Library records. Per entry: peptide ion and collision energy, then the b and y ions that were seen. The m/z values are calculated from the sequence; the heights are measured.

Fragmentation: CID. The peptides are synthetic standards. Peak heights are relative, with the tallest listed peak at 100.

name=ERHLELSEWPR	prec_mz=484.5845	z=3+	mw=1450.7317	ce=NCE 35
175.119=4 [y1]
212.109=2 [b3²⁺]
229.629=3 [y3²⁺]
268.651=8 [b4²⁺]
272.172=27 [y2]
286.151=3 [b2]
294.150=2 [y4²⁺]
333.172=77 [b5²⁺]
337.666=8 [y5²⁺]
389.714=75 [b6²⁺]
394.208=17 [y6²⁺]
423.210=34 [b3]
433.230=25 [b7²⁺]
458.251=77 [y3]
497.751=19 [b8²⁺]
515.272=4 [y8²⁺]
536.294=17 [b4]
583.801=4 [y9²⁺]
587.294=48 [y4]
590.791=12 [b9²⁺]
639.317=2 [b10²⁺]
665.337=43 [b5]
674.326=100 [y5]
778.421=12 [b6]
787.410=53 [y6]
865.453=3 [b7]
916.452=8 [y7]
994.495=4 [b8]
1029.536=1 [y8]
1180.575=1 [b9]

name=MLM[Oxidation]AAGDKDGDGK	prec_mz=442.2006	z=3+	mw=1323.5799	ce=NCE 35
147.113=1 [y1]
160.084=1 [y3²⁺]
204.134=20 [y2]
245.132=13 [b2]
246.108=2 [y5²⁺]
310.156=3 [y6²⁺]
319.161=1 [y3]
367.669=1 [y7²⁺]
376.183=7 [y4]
392.167=5 [b3]
396.180=3 [y8²⁺]
417.696=1 [b8²⁺]
431.699=5 [y9²⁺]
463.204=3 [b4]
467.217=17 [y10²⁺]
475.210=4 [b9²⁺]
491.210=4 [y5]
503.720=1 [b10²⁺]
534.241=5 [b5]
540.735=100 [y11²⁺]
561.234=33 [b11²⁺]
591.263=1 [b6]
597.277=99 [y12²⁺]
619.305=1 [y6]
706.290=2 [b7]
734.332=1 [y7]
791.353=1 [y8]
834.385=1 [b8]
862.390=1 [y9]
933.427=1 [y10]
949.412=1 [b9]
1006.433=1 [b10]

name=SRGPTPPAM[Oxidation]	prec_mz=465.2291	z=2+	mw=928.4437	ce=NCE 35
166.053=13 [y1]
237.090=1 [y2]
244.140=5 [b2]
250.135=1 [b5²⁺]
298.661=1 [b6²⁺]
301.162=1 [b3]
334.143=6 [y3]
347.188=4 [b7²⁺]
382.706=3 [b8²⁺]
398.215=1 [b4]
431.196=100 [y4]
499.262=95 [b5]
532.244=2 [y5]
596.315=1 [b6]
629.296=1 [y6]
686.318=6 [y7]
693.368=1 [b7]
764.405=24 [b8]